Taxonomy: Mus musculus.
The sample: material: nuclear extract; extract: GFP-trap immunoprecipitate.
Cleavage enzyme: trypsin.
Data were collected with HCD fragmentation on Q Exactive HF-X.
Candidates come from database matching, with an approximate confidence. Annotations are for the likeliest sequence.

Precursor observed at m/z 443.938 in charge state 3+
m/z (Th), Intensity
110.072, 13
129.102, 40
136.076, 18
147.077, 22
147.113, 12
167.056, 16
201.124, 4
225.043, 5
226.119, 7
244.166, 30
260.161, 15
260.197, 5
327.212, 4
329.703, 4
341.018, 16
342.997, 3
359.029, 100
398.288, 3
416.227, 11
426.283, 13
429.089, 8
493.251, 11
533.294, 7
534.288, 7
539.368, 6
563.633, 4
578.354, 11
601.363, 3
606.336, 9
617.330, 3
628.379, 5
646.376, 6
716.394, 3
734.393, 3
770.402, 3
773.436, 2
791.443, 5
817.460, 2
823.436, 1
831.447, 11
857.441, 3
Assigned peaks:
y1-H2O	129.102
Imm-Y	136.076
y1	147.113
y2	260.197
b3	327.212
a4	398.288
b4	426.283
b5	539.368
y5	628.379
y6-H2O	773.436
y6	791.443
b7	817.460
Candidate: GRLVLYDRPLK
ID confidence: high, 99%
Monoisotopic mass: 1328.7929 Da | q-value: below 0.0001 | From protein: RNA-binding protein 15 (Rbm15, Q0VBL3) | Protein positions: 235-245 | Precursor neutral mass: 1328.792 Da